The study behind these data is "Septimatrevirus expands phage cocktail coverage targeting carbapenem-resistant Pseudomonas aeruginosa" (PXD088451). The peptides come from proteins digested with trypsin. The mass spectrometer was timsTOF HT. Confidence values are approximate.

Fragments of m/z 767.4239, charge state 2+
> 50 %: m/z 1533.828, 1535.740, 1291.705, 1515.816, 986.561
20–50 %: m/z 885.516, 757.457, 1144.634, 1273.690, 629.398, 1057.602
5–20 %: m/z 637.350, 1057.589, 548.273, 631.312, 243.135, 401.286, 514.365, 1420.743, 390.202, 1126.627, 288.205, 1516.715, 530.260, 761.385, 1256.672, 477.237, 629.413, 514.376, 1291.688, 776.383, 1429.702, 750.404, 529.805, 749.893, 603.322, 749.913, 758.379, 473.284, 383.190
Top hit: LEFSATQQDLILR
Assignment confidence: confident, 99%
Alternative assignments: -
PTMs: none
Elemental formula: C68H112N18O22
Precursor error: +8.7 ppm
Matched intensity: 67%
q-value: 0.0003
Observed mass: 1532.833 Da
Labelled peaks:
  243.14 b(2)
  288.21 y(2)
  390.20 b(3)
  401.29 y(3)
  477.24 b(4)
  514.38 y(4)
  530.26 b(5)-H2O
  548.27 b(5)
  629.40 y(5)
  631.31 b(6)-H2O
  637.35 y(11)-H2O++
  757.46 y(6)
  885.52 y(7)
  986.56 y(8)
  1057.60 y(9)
  1126.63 y(10)-H2O
  1144.63 y(10)
  1273.69 y(11)-H2O
  1291.71 y(11)
  1420.74 y(12)
  1533.83 precursor